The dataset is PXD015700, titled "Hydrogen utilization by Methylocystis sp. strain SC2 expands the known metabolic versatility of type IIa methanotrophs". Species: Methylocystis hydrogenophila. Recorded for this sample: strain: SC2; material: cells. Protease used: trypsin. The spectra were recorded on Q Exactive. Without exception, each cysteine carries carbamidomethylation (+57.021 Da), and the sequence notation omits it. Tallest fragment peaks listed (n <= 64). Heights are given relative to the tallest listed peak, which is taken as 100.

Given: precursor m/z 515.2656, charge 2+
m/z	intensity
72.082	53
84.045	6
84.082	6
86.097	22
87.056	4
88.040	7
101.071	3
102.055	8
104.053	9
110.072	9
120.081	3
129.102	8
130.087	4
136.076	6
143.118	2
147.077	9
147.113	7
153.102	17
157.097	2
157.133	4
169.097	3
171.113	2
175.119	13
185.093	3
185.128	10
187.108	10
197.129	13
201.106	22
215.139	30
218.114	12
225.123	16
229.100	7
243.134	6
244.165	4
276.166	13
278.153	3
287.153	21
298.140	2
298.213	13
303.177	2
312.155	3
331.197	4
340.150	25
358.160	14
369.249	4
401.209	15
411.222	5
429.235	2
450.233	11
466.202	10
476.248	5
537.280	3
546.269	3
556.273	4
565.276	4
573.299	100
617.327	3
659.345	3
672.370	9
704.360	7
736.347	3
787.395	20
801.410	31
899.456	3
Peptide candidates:
  ELDVPAETR | secure, 99%
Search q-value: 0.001
Annotation: y1 (175.119), y2 (276.166), y4 (476.248), y5 (573.299), y5++ (287.153), y6 (672.370), y7 (787.395), b2 (243.134), b3 (358.160), y5-NH3 (556.273), b2-H2O (225.123), b3-H2O (340.150), b7-H2O (736.347), a1 (102.055), a2 (215.139), internal PA (169.097), internal VP (197.129), internal PAE (298.140), internal DVP (312.155), immonium V (72.082), immonium E-H2O (84.045), immonium L/I (86.097), immonium D (88.040)